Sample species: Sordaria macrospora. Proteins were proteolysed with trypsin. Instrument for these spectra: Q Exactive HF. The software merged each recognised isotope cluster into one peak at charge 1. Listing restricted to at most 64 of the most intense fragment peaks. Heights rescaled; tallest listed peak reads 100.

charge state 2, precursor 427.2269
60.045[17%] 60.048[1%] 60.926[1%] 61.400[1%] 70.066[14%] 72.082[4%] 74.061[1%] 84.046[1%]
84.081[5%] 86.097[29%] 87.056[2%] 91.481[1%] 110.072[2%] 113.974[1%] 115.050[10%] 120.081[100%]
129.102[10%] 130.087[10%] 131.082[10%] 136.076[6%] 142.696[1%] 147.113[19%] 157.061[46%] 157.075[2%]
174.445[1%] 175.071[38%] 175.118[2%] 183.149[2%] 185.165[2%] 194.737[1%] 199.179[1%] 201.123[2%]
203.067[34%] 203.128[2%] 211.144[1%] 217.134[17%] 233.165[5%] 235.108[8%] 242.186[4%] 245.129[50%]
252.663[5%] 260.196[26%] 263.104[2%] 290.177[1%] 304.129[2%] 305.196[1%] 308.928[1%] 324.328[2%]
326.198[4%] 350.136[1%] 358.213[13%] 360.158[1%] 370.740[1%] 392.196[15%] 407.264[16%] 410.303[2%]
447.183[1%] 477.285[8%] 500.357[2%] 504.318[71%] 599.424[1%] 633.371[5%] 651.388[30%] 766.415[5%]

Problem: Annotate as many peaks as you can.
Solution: 120.08 [immonium F] | 504.32 [y4] | 245.13 [int(FP)] | 175.07 [a2] | 203.07 [b2] | 651.39 [y5] | 86.10 [immonium L/I] | 260.20 [y2] | 147.11 [y1] | 60.05 [a1] | 217.13 [int(FP-CO)] | 407.26 [y3] | 392.20 [int(FPF)] | 70.07 [immonium P] | 358.21 [int(PFI)] | 129.10 [y1-H2O] | 130.09 [y1-NH3] | 235.11 [int(DF-CO)] | 84.08 [immonium K-NH3] | 252.66 [y4^2+] | 766.42 [y6] | 326.20 [y5^2+] | 242.19 [y2-H2O] | 263.10 [int(DF)] | 447.18 [b4] | 350.14 [b3] | 360.16 [int(DFP)]

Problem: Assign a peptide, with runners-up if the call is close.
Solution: SDFPFIK
Match confidence: very strong, 99%

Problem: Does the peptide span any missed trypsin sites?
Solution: No, none.